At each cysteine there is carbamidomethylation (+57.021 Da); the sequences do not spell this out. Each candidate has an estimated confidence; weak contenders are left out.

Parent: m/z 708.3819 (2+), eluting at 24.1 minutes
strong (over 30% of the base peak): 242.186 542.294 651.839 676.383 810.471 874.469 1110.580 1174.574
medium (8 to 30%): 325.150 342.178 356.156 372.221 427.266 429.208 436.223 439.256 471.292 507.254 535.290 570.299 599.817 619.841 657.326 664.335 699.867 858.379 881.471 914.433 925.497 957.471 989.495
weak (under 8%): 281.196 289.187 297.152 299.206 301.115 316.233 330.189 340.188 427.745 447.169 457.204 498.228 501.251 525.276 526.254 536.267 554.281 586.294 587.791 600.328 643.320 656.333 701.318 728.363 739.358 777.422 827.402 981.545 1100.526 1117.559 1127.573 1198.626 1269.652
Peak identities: 289.187 is y3, 436.223 is y4, 535.290 is y5, 664.335 is y6, 777.422 is y7, 874.469 is y8, 989.495 is y9, 1117.559 is y10, 1174.574 is y11, 587.791 is y11++, 651.839 is y12++, 242.186 is b2, 299.206 is b3, 427.266 is b4, 542.294 is b5, 881.471 is b8, 1127.573 is b10, 1269.652 is b12, 372.221 is y4-CH4SO, 471.292 is y5-CH4SO, 810.471 is y8-CH4SO, 925.497 is y9-CH4SO, 1100.526 is y10-NH3, 1110.580 is y11-CH4SO, 619.841 is y12-CH4SO++, 643.320 is y12-NH3++, 281.196 is b3-H2O, 676.383 is parent-CH4SO++, 699.867 is parent-NH3++, 301.115 is int(GQD), 340.188 is int(PLE), 429.208 is int(KGQD), 439.256 is int(PLEV), 586.294 is int(PLEVM(ox)), 657.326 is int(PLEVM(ox)A)
Matches:
  LKGQDPLEVM(ox)AAK, secure, 99%
Mods: oxidation on M10
Theoretical neutral mass: 1414.7490 Da
Mass error: +0.2 ppm
Share of listed intensity explained: 80%
Backbone bonds with an ion: 11 of 12

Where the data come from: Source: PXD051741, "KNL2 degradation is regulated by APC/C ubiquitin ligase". organism=Arabidopsis thaliana. The sample: extract: IgG bead affinity purification, in-gel tryptic digest. The proteins had been digested by trypsin. Mass spectrometer used: maXis.